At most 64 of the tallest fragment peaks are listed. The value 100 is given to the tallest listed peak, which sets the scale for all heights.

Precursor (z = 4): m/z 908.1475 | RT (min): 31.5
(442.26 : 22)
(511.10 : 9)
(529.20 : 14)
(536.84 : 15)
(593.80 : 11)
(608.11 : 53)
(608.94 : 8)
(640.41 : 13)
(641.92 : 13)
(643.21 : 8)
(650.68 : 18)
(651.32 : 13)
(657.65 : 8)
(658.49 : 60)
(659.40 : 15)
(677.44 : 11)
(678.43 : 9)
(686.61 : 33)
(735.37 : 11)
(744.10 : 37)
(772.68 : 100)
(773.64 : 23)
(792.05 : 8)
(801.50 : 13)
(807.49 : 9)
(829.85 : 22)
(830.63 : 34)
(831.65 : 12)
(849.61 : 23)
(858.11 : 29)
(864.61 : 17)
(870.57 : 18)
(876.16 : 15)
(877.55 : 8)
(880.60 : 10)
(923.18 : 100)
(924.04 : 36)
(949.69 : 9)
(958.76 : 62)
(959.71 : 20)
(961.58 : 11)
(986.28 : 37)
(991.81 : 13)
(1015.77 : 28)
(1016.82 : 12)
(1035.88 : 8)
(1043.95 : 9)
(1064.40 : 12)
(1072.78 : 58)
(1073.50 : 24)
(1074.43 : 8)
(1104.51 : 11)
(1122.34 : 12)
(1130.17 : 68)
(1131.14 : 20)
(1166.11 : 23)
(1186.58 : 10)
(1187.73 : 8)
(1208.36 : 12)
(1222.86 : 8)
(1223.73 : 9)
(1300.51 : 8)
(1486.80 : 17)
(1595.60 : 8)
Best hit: [+304.2054]-HSEPDSDNNADNNAGEDGGSQPPALC[+57.0215]SEERR, 99%
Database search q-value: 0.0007
Explained peaks:
(442.26 : 22) b1 or y3-H2O
(511.10 : 9) y8++
(529.20 : 14) unassigned
(536.84 : 15) b7++
(593.80 : 11) b8++
(608.11 : 53) y10++
(608.94 : 8) unassigned
(640.41 : 13) b3-H2O
(641.92 : 13) unassigned
(643.21 : 8) unassigned
(650.68 : 18) unassigned
(651.32 : 13) unassigned
(657.65 : 8) unassigned
(658.49 : 60) b3
(659.40 : 15) b3 isotope
(677.44 : 11) unassigned
(678.43 : 9) unassigned
(686.61 : 33) b10++
(735.37 : 11) unassigned
(744.10 : 37) b11++ or y13++
(772.68 : 100) y14++
(773.64 : 23) unassigned
(792.05 : 8) unassigned
(801.50 : 13) unassigned
(807.49 : 9) unassigned
(829.85 : 22) y15++
(830.63 : 34) unassigned
(831.65 : 12) unassigned
(849.61 : 23) unassigned
(858.11 : 29) b13++
(864.61 : 17) unassigned
(870.57 : 18) b5
(876.16 : 15) unassigned
(877.55 : 8) unassigned
(880.60 : 10) unassigned
(923.18 : 100) y17++
(924.04 : 36) unassigned
(949.69 : 9) y7
(958.76 : 62) y18++
(959.71 : 20) unassigned
(961.58 : 11) unassigned
(986.28 : 37) b16++
(991.81 : 13) y28+++
(1015.77 : 28) y19++
(1016.82 : 12) unassigned
(1035.88 : 8) unassigned
(1043.95 : 9) b17++
(1064.40 : 12) unassigned
(1072.78 : 58) y20++ or b18++
(1073.50 : 24) unassigned
(1074.43 : 8) unassigned
(1104.51 : 11) unassigned
(1122.34 : 12) unassigned
(1130.17 : 68) y21++
(1131.14 : 20) unassigned
(1166.11 : 23) unassigned
(1186.58 : 10) b8
(1187.73 : 8) b8 isotope
(1208.36 : 12) unassigned
(1222.86 : 8) y23++
(1223.73 : 9) unassigned
(1300.51 : 8) b9
(1486.80 : 17) y13 or b11
(1595.60 : 8) unassigned

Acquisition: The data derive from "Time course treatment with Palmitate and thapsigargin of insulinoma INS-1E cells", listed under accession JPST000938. Sample: Rattus rattus. Recorded for this sample: material: INS-1E insulinoma cells; strain: INS-1E. Enzyme: trypsin. Peptides were fragmented with CID and the spectra were recorded on LTQ Orbitrap Velos. Low-resolution MS/MS; allow 0.5 m/z on fragment masses.